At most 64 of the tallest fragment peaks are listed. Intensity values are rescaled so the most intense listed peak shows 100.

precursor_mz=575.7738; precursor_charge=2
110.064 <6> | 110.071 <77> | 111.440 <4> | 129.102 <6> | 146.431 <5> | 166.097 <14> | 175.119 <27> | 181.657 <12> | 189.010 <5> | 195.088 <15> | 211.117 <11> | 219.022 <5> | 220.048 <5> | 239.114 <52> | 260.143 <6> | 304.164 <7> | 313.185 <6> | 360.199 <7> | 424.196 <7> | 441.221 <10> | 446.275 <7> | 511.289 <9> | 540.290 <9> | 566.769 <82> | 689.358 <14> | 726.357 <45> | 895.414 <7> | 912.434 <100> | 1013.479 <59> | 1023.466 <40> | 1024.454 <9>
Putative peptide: HTWGEVHER, secure
Mods: none
Formula: C50H71N17O15
Precursor mass error: +1.3 ppm
Cleavages seen: 7 of 8
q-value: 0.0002
Protein's organism: Mycobacterium tuberculosis
Stretches of unproven order: G4-E5
What each peak is: y1 = 175.119 | y2 = 304.164 | y3 = 441.221 | y4 = 540.290 | y6 = 726.357 | y7 = 912.434 | y8 = 1013.479 | b2 = 239.114 | b7 2+ = 424.196 | y7-NH3 = 895.414 | a2 = 211.117 | prec-H2O 2+ = 566.769 | imm(H) = 110.071

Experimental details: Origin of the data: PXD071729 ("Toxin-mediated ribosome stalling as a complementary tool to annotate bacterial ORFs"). The material is from Mycobacterium tuberculosis H37Rv. Proteins were cut into peptides with trypsin. Which instrument? Orbitrap Eclipse.